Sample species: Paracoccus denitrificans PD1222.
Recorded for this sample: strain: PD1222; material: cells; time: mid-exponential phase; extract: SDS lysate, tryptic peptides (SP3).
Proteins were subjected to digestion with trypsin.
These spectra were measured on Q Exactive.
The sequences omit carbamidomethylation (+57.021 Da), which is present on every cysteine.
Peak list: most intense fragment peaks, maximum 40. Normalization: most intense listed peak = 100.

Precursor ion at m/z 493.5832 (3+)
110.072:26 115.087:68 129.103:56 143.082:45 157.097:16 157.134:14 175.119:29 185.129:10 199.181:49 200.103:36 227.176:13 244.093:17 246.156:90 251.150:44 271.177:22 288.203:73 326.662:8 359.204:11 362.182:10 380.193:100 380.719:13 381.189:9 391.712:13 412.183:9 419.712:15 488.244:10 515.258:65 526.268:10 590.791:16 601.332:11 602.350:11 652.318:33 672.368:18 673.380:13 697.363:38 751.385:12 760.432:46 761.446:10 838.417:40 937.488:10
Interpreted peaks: y2 at 246.156; a2 at 115.087; y5 at 515.258; int GV-CO at 129.103; b2 at 143.082; y8 at 838.417; b3 at 200.103; y6 at 652.318; y1 at 175.119; imm. H at 110.072; int EN at 244.093; int GV at 157.097; y11^2+ at 590.791; y8^2+ at 419.712; y7 at 751.385; y10^2+ at 526.268; y9 at 937.488; y6^2+ at 326.662
Proposed sequence: AAGVENVSVHPGDAR (0.99)
PTMs: none
Calculated mass: 1477.7274 Da
Precursor error: +0.3 ppm
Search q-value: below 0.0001
Protein match: tRNA (guanine-N(7)-)-methyltransferase (trmB, A1B475)
Protein positions: 108-122
Neutral mass: 1477.728 Da